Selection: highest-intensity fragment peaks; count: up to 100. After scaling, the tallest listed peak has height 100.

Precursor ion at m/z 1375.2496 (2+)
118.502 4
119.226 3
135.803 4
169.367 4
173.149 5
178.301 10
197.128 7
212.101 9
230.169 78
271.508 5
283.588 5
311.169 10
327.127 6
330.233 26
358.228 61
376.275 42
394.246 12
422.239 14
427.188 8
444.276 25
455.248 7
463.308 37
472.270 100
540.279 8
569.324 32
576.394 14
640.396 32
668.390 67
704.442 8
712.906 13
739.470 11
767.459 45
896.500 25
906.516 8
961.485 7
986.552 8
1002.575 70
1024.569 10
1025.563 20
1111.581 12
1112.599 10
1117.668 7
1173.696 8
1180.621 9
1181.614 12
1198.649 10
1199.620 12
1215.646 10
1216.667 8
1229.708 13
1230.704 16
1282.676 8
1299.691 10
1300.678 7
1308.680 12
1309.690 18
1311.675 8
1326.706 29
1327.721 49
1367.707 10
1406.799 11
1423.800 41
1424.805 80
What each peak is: 376.275: y1 +K[TMT6plex], 463.308: y2 +S, 576.394: y3 +L, 704.442: y4 +Q, 1002.575: y7 +PSN, 1229.708: y10 +GGL, 1423.800: y12 +PP, 358.228: b1 +[TMT6plex]-Q, 472.270: b2 +N, 569.324: b3 +P, 668.390: b4 +V, 767.459: b5 +V, 896.500: b6 +E, 1024.569: b7 +Q, 1111.581: b8 +S, 1406.799: y12-NH3, 455.248: b2-NH3, 1180.621: b9-H2O, 1181.614: b9-NH3, 1308.680: b10-H2O, 330.233: a1, 444.276: a2, 640.396: a4, 197.128: int. PV, 212.101: int. NP, 311.169: int. NPV, 422.239: int. PPGGL, 540.279: int. PSNQL, 230.169: whole tag, 1230.704: y10 iso1, 1309.690: b10-H2O iso1
Top candidate: [TMT6plex]-QNPVVEQSSQPPGGLPSNQLSK[TMT6plex] - 99%
PTMs: a TMT 6/10/11-plex tag on the N-terminus and a TMT 6/10/11-plex tag on K22
Formula: C113[13C]8H199N31[15N]2O39
Theoretical neutral mass: 2748.4812 Da
Precursor mass error: +1.3 ppm
Explained intensity: 69%
Bond coverage: 15 of 21
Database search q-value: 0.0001
Residues whose order the peaks leave open: S9-Q10, G13-L15, P16-N18

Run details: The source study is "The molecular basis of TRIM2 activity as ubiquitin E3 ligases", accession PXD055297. Organisms in this study: Homo sapiens and Mus musculus. Conditions of this sample: method: TMT isobaric labelling, high pH reversed-phase fractionation, nanoLC-MS/MS DDA; fraction: fraction 11. The sample was digested using trypsin. Note that fragmentation was by HCD.